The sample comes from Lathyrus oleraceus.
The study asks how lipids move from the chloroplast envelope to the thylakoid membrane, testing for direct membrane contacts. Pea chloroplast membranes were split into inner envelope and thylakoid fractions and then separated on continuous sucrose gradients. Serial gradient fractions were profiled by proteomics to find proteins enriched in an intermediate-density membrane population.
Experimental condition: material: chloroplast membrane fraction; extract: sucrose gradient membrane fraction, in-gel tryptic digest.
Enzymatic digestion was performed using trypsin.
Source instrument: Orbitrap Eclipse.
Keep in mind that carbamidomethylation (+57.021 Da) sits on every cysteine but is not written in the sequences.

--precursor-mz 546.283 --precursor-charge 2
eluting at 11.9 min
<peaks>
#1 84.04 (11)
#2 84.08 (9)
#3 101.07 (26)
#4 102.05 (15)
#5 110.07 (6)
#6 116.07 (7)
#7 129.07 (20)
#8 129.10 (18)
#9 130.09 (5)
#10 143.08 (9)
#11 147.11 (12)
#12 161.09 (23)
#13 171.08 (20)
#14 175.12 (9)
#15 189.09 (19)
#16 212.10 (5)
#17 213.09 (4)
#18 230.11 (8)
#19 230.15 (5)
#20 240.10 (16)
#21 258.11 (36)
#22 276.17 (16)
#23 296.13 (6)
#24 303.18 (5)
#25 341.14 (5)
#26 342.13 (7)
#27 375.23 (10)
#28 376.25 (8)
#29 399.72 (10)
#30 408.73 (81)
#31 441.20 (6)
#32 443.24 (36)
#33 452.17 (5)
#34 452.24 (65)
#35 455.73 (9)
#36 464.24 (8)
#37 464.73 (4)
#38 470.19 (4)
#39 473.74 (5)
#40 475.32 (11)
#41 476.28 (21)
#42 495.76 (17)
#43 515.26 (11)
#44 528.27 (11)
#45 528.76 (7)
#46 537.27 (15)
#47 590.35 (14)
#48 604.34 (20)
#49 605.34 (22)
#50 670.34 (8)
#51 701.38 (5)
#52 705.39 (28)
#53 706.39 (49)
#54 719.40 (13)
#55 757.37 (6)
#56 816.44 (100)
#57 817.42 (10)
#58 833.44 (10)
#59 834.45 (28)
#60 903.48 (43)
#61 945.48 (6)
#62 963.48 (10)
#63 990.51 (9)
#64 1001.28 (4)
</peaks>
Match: TSSPEDVTKK - 99%
PTMs: none | Molecular formula: C45H78N12O19 | Calculated mass: 1090.5506 Da | Source protein: DUF1279 domain-containing protein (KIW84_074367, A0A9D4VSM0) | Organism: Pisum sativum
Labelled peaks: 84.04 is imm. E-H2O, 84.08 is imm. K-NH3, 102.05 is imm. E, 129.10 is y1-H2O, 130.09 is y1-NH3, 147.11 is y1, 161.09 is a2, 171.08 is b2-H2O, 189.09 is b2, 230.15 is int. TK, 258.11 is b3-H2O, 342.13 is int. PED, 376.25 is y3, 399.72 is y7-H2O++, 408.73 is y7++, 441.20 is int. PEDV, 443.24 is y8-H2O++, 452.24 is y8++, 475.32 is y4, 495.76 is y9++, 537.27 is p-H2O++, 590.35 is y5, 670.34 is int. PEDVTK, 701.38 is y6-H2O, 719.40 is y6, 816.44 is y7, 903.48 is y8, 990.51 is y9